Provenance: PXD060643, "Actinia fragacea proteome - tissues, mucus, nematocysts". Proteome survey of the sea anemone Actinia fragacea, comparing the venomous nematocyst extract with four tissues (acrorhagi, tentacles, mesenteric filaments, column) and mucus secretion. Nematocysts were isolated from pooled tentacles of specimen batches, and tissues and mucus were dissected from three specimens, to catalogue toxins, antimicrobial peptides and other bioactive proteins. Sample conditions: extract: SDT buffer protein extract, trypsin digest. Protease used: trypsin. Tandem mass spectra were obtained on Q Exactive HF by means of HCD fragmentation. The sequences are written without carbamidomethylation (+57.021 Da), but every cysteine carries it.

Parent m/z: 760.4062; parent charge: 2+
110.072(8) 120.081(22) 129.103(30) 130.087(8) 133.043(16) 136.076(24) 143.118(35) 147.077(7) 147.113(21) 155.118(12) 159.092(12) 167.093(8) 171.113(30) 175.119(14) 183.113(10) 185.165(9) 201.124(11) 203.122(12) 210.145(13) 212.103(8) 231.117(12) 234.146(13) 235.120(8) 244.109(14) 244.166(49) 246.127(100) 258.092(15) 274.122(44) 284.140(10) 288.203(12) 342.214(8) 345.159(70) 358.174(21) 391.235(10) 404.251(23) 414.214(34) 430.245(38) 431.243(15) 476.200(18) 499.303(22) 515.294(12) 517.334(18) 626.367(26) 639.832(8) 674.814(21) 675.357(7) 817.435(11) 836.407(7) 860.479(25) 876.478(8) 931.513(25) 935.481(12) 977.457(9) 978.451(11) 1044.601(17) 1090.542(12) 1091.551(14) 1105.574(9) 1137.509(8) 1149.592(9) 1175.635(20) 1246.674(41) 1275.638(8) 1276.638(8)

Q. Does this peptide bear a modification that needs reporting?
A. The answer is no.

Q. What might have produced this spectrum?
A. {"CIAMIAPHPVPWK": "high"}

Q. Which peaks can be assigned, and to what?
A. 110.072: immonium H, 129.103: y1-H2O, 130.087: y1-NH3, 133.043: a1, 147.113: y1, 159.092: immonium W, 235.120: int PH, 246.127: a2, 274.122: b2, 284.140: int PW, 345.159: b3, 430.245: y3, 431.243: int PHPV, 476.200: b4, 626.367: y5, 860.479: y7, 931.513: y8, 1044.601: y9, 1175.635: y10, 1246.674: y11

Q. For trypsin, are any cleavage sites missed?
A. No site was missed.

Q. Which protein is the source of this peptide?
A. Uncharacterized protein LOC116290172 (LOC116290172, A0A6P8H9A9, Actinia tenebrosa), residues 358 to 370.